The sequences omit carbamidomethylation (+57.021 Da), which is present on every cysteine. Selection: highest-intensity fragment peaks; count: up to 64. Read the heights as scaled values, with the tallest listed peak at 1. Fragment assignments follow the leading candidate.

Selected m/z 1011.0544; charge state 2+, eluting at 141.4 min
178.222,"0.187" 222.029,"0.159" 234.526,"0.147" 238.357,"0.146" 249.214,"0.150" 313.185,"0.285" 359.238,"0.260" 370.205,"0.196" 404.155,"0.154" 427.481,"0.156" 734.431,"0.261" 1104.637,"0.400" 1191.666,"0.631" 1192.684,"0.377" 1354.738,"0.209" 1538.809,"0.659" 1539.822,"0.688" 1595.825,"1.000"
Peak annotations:
b(4)	313.185
y(3)	359.238
y(10)	1104.637
y(11)	1191.666
y(12)	1354.738
y(14)	1538.809
y(14)+i	1539.822
y(15)	1595.825
Candidate sequences: {"IAAGLGPSYSGSLLLFDALR": "probable, 90%"}
PTMs: none; Formula: C93H149N23O27; Monoisotopic mass: 2020.0993 Da; Error: -2.5 ppm; Share of listed intensity explained: 68%; Cleavages seen: 7 of 19; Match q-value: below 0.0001; Protein's organism: Homo sapiens; Order taken from the database: I1-G4, P7-S8, G11-D17, A18-R20

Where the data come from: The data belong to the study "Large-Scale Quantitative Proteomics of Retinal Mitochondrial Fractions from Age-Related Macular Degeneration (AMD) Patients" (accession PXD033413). Taxonomy: Homo sapiens. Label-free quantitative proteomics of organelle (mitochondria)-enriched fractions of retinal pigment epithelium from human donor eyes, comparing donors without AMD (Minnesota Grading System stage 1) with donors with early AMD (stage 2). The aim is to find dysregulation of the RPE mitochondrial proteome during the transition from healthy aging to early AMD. Sample conditions: material: retinal pigment epithelium, organelle-enriched fraction; clinical group: no AMD (Minnesota Grading System stage 1). Digestion protease: trypsin. Instrument used: Orbitrap Fusion Lumos.